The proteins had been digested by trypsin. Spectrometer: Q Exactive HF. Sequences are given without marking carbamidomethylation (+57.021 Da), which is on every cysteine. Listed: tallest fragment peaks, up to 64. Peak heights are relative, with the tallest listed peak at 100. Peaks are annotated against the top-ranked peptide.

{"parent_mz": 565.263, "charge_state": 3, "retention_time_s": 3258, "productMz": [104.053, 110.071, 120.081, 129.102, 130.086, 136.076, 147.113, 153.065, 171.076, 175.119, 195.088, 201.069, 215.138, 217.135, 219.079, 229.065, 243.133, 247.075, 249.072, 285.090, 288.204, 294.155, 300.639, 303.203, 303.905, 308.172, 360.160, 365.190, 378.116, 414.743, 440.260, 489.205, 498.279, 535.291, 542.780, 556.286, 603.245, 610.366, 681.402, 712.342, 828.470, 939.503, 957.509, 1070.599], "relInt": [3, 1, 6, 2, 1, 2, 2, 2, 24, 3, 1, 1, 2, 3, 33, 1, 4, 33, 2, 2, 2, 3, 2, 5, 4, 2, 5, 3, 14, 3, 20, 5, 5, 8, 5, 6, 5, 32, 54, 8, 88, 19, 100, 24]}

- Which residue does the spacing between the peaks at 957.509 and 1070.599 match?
  Gap 113.090: leucine or isoleucine (L/I), residue mass 113.084.

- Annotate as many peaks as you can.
  - immonium M, 104.053
- immonium H, 110.071
- immonium F, 120.081
- y1-H2O+, 129.102
- y1-NH3+, 130.086
- y1+, 147.113
- internal-HG, 195.088
- internal-LE-CO, 215.138
- a2+, 219.079
- b2-H2O+, 229.065
- internal-LE, 243.133
- b2+, 247.075
- internal-HGV, 294.155
- y3+, 303.203
- internal-GLH, 308.172
- internal-DML, 360.160
- internal-GLHG, 365.190
- b3+, 378.116
- y8++, 414.743
- y4+, 440.260
- internal-DMLE, 489.205
- y6+, 610.366
- y7+, 681.402
- y8+, 828.470
- y9-H2O+, 939.503
- y9+, 957.509
- y10+, 1070.599

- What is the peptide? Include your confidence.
  DMMDMLEFAGLHGVK (prob. 99%)